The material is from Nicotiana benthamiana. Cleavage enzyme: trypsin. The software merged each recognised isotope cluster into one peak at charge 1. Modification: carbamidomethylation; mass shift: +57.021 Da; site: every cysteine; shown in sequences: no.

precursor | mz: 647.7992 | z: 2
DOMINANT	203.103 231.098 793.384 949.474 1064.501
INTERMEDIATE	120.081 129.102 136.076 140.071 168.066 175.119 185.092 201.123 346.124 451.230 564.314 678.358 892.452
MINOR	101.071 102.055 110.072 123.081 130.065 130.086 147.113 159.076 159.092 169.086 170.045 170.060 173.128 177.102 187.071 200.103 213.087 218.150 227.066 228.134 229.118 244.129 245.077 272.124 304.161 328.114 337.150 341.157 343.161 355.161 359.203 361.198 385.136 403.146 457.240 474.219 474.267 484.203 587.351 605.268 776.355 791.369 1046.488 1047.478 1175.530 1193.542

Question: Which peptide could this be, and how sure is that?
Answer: TEDGVDNLFER (secure)

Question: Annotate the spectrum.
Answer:
E immonium	102.055
F immonium	120.081
y1	175.119
a2	203.103
b2-H2O	213.087
ED-H2O internal	227.066
NL internal	228.134
b2	231.098
ED internal	245.077
DGV internal	272.124
y2	304.161
b3-H2O	328.114
DNL internal	343.161
b3	346.124
b4-H2O	385.136
b4	403.146
y3	451.230
b5-H2O	484.203
y4	564.314
y5	678.358
y6-NH3	776.355
y6	793.384
y7	892.452
y8	949.474
y9-H2O	1046.488
y9-NH3	1047.478
y9	1064.501
y10-H2O	1175.530
y10	1193.542